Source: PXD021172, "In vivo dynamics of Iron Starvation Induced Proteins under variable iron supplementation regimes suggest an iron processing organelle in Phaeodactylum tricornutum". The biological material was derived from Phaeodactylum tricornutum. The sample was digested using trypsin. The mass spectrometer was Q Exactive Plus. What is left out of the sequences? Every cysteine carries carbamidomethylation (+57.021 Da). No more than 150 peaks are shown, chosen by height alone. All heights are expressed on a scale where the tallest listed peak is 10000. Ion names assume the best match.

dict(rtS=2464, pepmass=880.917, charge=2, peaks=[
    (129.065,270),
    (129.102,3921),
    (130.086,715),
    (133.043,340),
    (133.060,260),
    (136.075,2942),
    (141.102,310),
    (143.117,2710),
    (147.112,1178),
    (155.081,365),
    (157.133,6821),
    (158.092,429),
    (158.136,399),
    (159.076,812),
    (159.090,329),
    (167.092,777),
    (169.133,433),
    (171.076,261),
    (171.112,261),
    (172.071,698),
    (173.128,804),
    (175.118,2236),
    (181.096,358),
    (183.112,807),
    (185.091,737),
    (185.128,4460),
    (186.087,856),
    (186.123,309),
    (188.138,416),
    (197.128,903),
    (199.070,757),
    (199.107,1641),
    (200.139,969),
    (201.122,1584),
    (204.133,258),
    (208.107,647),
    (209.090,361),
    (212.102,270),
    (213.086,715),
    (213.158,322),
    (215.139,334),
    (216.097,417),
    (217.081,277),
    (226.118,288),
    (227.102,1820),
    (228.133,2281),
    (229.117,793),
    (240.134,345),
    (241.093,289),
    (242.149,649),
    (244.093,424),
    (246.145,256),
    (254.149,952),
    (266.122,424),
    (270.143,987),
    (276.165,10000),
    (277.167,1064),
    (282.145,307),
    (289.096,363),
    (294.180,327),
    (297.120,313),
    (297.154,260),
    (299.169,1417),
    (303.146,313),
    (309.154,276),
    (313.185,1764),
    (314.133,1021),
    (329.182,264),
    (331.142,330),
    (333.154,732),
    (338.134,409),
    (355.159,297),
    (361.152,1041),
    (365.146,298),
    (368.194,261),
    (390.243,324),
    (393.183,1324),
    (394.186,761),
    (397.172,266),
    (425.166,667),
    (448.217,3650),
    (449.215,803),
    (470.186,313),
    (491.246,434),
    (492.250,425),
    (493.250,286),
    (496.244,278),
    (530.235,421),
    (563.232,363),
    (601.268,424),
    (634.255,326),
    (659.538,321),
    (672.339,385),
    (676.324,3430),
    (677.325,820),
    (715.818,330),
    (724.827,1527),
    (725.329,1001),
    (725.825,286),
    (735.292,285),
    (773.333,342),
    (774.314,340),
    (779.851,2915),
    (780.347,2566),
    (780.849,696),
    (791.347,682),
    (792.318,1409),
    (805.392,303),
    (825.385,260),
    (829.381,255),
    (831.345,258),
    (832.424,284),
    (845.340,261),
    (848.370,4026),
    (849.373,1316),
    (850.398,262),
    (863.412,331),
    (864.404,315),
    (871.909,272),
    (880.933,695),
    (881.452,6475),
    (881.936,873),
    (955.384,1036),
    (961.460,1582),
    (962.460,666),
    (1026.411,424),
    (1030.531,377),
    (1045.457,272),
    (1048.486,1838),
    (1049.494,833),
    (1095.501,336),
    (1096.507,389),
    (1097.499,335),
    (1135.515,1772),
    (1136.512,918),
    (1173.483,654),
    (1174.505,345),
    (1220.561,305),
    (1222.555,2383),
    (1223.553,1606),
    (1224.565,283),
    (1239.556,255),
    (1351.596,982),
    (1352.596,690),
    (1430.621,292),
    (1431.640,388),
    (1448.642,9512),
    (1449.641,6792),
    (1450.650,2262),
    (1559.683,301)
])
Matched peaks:
  143.117 int(LG-CO)
  157.133 a2
  158.092 y1-NH3
  158.136 a2 isotope
  171.112 int(LG)
  173.128 int(SL-CO)
  175.118 y1
  183.112 int(SL-H2O)
  185.128 b2
  199.070 int(ES-H2O)
  199.107 int(PE-CO)
  201.122 int(SL)
  209.090 int(PE-H2O)
  217.081 int(ES)
  226.118 int(QP)
  227.102 int(PE)
  229.117 int(DL)
  242.149 int(IQ)
  276.165 y2
  277.167 y2 isotope
  313.185 b3
  314.133 int(PES)
  355.159 int(QPE)
  448.217 y4
  563.232 y5
  676.324 y6
  677.325 y6 isotope
  715.818 y14-H2O++
  724.827 y14++
  725.329 y14++ isotope
  725.825 y14++ 2nd isotope
  773.333 y7-H2O
  774.314 y7-NH3
  779.851 y15-H2O++
  780.347 y15-H2O++ isotope
  780.849 y15-H2O++ 2nd isotope
  791.347 y7
  831.345 y8-NH3
  848.370 y8
  849.373 y8 isotope
  871.909 precursor-H2O++
  961.460 y9
  962.460 y9 isotope
  1048.486 y10
  1049.494 y10 isotope
  1135.515 y11
  1136.512 y11 isotope
  1222.555 y12
  1223.553 y12 isotope
  1224.565 y12 2nd isotope
  1351.596 y13
  1352.596 y13 isotope
  1430.621 y14-H2O
  1448.642 y14
  1449.641 y14 isotope
  1450.650 y14 2nd isotope
  1559.683 y15-NH3
Plausible peptides:
- AIQPESSSLGDLDGDTR (firm)
PTMs: none
Elemental formula: C71H117N21O31
Matched intensity: 63%
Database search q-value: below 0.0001
Source protein: CS domain-containing protein (PTTT1_LOCUS4464, A0A8J9WZX5)